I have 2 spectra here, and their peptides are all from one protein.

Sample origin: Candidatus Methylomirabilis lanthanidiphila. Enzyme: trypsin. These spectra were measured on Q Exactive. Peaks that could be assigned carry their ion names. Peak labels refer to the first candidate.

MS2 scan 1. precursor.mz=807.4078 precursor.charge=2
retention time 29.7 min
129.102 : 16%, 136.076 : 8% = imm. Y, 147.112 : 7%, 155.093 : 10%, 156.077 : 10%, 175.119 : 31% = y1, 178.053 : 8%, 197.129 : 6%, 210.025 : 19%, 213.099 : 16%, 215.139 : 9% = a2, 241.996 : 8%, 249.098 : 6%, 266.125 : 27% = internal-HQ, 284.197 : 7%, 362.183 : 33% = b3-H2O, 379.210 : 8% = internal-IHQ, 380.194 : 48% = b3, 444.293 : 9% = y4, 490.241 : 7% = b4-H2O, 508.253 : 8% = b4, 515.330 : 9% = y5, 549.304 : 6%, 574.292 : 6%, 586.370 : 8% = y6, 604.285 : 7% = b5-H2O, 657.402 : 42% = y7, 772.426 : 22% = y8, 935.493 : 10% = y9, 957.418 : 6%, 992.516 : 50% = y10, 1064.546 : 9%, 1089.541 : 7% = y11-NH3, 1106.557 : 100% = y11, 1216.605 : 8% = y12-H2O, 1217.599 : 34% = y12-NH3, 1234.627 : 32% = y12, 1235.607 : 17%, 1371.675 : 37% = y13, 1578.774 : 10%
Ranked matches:
  EIHQNGYDAAAGVIR [secure]

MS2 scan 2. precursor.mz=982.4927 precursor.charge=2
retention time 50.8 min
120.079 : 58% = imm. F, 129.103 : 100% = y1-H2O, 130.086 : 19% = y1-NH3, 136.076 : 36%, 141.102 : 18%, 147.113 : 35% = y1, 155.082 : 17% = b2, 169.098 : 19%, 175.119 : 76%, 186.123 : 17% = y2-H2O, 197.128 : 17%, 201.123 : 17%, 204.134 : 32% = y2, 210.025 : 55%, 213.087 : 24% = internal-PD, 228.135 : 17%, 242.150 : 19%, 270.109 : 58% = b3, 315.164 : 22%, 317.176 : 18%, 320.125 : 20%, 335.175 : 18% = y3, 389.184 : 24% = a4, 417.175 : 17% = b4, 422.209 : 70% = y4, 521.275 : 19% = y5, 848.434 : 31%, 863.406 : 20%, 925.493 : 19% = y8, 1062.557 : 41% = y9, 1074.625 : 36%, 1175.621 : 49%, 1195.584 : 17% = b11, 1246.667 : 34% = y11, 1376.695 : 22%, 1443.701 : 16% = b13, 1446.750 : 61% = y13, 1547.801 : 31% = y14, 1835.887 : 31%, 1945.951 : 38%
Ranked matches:
  GPDFTAEALHRTFVSMGK [secure]

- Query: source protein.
  Nitric-oxide reductase (MELA_02434, A0A564ZL33).

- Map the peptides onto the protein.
  GPDFTAEALHRTFVSMGK (103-120), EIHQNGYDAAAGVIR (149-163).

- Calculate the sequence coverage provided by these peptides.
  4% (33 of 813 residues).